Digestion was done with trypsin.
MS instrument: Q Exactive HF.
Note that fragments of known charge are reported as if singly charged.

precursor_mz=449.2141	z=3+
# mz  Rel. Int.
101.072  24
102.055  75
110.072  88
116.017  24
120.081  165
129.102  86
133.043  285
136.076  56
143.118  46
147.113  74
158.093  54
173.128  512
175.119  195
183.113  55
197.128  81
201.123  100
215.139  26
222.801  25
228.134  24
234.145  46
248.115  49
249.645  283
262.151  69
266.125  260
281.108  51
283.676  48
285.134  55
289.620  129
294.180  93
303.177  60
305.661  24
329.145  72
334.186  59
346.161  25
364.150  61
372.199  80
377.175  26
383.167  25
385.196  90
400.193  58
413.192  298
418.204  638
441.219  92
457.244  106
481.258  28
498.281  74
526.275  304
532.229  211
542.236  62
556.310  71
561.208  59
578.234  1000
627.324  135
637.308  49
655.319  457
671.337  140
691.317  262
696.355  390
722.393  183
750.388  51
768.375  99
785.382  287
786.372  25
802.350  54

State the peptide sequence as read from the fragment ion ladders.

Taking the precursor at m/z 449.2141 with its charge of 3+, we get a neutral mass of 1344.620 Da.

The y-ion series, read from the C-terminus, with a start of 19.018 (water plus a proton):
y1 175.119: +156.101 = R
y2 303.177: +128.058 = Q
y3 418.204: +115.027 = possibly D
y4 578.234: +160.030 = C(+57.02)
y5 691.317: +113.083 = L/I
Mass difference, last y ion to MH+: 654.31 = a gap that this step does not resolve

b series, read from the N-terminus, starting from a proton (1.007):
b ion 266.125: +265.118 = possibly H + Q (order not shown)
b ion 413.192: +147.067 = F
b ion 526.275: +113.083 = L/I
b ion 655.319: +129.044 = E

Putting the steps together: [gap 265.118]FLELC[+57.0215][gap 115.027]QR. This is not a full sequence. L = Leu or Ile.

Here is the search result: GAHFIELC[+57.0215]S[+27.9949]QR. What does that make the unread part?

Gap 265.118 -> GAH (265.117)
Gap 115.027 -> S[+27.9949] (115.027)
Its calculated mass is 1344.624 Da, and the precursor gives 1344.620.

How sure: 90%
Matched peaks: 101.072: a(2) | 102.055: E immonium | 110.072: H immonium | 120.081: F immonium | 133.043: C(cam) immonium | 158.093: y(1)-NH3 | 175.119: y(1) | 248.115: b(3)-H2O | 266.125: b(3) | 281.108: y(4)-NH3++ | 285.134: internal HF | 289.620: y(4)++ | 303.177: y(2) | 346.161: y(5)++ | 385.196: a(4) | 400.193: y(3)-H2O | 413.192: b(4) | 418.204: y(3) | 498.281: a(5) | 526.275: b(5) | 561.208: y(4)-NH3 | 578.234: y(4) | 627.324: a(6) | 637.308: b(6)-H2O | 655.319: b(6) | 691.317: y(5) | 750.388: b(7)-H2O | 802.350: y(6)-H2O